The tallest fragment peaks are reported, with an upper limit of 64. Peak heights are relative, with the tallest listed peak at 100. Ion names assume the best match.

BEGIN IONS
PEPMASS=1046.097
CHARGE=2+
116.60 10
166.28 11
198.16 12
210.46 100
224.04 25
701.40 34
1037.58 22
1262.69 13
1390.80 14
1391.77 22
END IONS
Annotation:
701.40,y7
1262.69,b12
1390.80,b13 +K
1037.58,prec-NH3^2
Shortlist:
1. AANRVNITIHTAKPGMVIGK, low, 60%
Precursor neutral mass: 2090.179 Da

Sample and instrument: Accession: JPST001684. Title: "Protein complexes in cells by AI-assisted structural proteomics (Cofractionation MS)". The sample material stems from Bacillus subtilis subsp. subtilis str. 168. The sample: strain: 168. Proteolysis was carried out with trypsin. Recorded on Q Exactive.